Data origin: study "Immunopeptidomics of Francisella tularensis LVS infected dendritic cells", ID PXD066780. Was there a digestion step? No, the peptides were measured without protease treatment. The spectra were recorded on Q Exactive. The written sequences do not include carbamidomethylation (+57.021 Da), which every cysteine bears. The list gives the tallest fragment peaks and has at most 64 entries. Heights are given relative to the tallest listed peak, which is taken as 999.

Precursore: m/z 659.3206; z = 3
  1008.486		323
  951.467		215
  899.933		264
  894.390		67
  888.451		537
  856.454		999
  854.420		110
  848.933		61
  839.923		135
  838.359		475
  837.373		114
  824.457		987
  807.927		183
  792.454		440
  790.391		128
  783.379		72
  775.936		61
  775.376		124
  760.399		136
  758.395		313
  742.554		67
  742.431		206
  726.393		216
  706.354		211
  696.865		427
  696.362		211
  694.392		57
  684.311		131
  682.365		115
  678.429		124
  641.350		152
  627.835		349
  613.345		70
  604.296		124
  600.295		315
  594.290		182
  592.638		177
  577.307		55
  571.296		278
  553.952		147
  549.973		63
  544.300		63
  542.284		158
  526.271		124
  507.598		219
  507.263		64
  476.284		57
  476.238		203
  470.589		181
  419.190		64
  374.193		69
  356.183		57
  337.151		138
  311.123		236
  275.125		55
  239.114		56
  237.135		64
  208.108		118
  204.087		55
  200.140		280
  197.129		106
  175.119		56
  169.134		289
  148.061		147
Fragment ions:
148.061 y1 +E
311.123 y2 +Y
684.311 y5 +HHV
783.379 y6 +V
854.420 y7 +A
951.467 y8 +P
476.238 y8(2+)
1008.486 y9 +G
208.108 b2-H2O
337.151 b3-NH3
594.290 b5-NH3
837.373 b7-H2O
838.359 b7-NH3
419.190 b7-H2O(2+)
706.354 b13-H2O(2+)
775.376 b14-NH3(2+)
374.193 internal VHH
542.284 internal PAVHH
641.350 internal PAVHHV
Candidate sequences:
* QPQKEEDLGPAVHHVYE (prob. 90%)
Matched intensity: 26%
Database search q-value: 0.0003
From protein: Integrin alpha-5 (Itga5, P11688)
Taxon: Mus musculus
Measured neutral mass: 1974.940 Da
Stretches of unproven order: Q1-L8, H13-V15